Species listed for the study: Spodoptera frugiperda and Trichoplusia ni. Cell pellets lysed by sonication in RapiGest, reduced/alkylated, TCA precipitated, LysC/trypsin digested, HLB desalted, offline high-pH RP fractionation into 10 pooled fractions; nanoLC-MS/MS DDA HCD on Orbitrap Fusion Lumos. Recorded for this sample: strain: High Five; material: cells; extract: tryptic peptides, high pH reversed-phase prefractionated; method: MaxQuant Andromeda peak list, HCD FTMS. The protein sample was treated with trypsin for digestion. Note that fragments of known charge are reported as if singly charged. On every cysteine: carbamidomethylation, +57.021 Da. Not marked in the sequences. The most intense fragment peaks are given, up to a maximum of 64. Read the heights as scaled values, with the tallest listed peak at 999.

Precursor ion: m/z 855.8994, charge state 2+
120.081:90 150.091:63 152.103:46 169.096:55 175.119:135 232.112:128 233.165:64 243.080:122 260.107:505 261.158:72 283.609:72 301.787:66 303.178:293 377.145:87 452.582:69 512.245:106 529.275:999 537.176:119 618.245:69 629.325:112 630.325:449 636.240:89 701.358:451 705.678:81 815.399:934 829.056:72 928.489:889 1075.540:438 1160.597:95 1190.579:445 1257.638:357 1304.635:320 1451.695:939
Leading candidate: VCFNDFLNATPEQR (0.99)
Chemical formula: C74H111N21O24S | Monoisotopic mass: 1709.7832 Da | Intensity explained: 86% | Backbone bonds with an ion: 11 of 13 | Source protein: Hydroxymethylglutaryl-CoA synthase (LOC113505077, A0A7E5WRH5) | Residues: 264-277
Peak annotations:
ion	m/z
immonium F	120.08
y1	175.12
a2	232.11
internal-FL-CO	233.17
b2	260.11
internal-FL	261.16
y2	303.18
internal-FND	377.15
y4-NH3	512.25
y4	529.28
internal-CFND	537.18
b5-H2O	618.25
y5	630.33
b5	636.24
y6	701.36
y7	815.40
y8	928.49
y9	1075.54
y10	1190.58
y11	1304.64
y12	1451.70